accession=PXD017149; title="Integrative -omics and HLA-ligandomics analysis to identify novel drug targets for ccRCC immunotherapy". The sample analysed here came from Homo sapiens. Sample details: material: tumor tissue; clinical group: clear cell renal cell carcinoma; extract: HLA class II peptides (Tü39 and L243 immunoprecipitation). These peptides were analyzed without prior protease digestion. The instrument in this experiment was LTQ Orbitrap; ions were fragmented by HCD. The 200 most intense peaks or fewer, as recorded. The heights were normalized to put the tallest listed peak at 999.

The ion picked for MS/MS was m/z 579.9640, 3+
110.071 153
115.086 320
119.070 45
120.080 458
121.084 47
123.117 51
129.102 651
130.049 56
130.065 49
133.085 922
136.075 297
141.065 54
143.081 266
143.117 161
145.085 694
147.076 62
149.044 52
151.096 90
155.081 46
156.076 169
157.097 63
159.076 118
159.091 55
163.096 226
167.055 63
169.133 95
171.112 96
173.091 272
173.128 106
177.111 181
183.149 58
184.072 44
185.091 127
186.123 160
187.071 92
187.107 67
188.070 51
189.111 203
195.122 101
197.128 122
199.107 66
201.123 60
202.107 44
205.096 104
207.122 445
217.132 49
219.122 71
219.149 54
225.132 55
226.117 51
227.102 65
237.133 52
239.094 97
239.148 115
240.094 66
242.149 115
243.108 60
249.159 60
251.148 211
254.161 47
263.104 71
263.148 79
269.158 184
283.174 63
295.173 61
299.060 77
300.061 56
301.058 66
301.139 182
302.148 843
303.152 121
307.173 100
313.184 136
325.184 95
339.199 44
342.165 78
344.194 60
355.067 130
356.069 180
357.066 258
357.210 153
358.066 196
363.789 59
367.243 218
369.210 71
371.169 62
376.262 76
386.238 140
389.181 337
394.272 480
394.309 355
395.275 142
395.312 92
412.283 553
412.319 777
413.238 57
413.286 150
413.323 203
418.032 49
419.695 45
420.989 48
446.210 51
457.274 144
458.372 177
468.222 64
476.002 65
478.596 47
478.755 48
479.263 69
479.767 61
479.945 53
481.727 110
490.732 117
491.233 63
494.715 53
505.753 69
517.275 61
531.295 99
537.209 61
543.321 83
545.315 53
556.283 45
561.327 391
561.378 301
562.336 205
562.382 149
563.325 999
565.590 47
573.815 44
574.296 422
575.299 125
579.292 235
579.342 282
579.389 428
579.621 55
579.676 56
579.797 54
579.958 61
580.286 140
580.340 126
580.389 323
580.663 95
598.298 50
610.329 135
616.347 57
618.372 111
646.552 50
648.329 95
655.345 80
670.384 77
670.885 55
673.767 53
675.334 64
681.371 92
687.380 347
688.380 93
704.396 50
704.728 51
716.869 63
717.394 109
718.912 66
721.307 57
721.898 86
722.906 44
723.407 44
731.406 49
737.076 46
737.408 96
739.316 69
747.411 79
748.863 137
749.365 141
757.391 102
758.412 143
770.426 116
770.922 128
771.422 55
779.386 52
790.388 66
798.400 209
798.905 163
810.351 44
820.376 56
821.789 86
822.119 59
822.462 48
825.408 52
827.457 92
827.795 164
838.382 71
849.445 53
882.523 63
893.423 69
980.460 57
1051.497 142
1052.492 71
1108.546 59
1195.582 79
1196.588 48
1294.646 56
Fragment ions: y1 +W 205.096, y2 +P 302.148, y3 +S 389.181, y4 +K 517.275, y5 +G 574.296, y6 +L 687.380, y6++ 344.194, y7 +A 758.412, y12++ 675.334, y13++ +F 748.863, y14++ +V 798.400, b2 +AA 143.081, b3 +V 242.149, b5 +FR 545.315, b7 +SM[Oxidation] 779.386, b8 +N 893.423, b9 +S 980.460, b9++ 490.732, b10 +A 1051.497, y3-H2O 371.169, y5-H2O 556.283, y13-CH4SO++ 716.869, y15-NH3++ 825.408, b9-H2O++ 481.727, a2 115.086, precursor+++ 579.958, int. KSP-H2O 295.173, int. KSP 313.184, int. LGKS 386.238, imm. F 120.080, imm. W 159.091, imm. F iso1 121.084, y2 iso1 303.152, b9++ iso1 491.233, y5 iso1 575.299, y6 iso1 688.380, y13++ iso1 749.365, y14++ iso1 798.905, b10 iso1 1052.492
Leading candidate: AAVFRSM[Oxidation]NSALGKSPW, probability 99%
Precursor mass error: +1.9 ppm | Intensity explained: 22% | Source protein: Aminoacyl tRNA synthase complex-interacting multifunctional protein 2 (AIMP2, Q13155) | Location: 253-268 | Species: Homo sapiens | Observed mass: 1736.870 Da | Residues the ladder does not order: S6-M7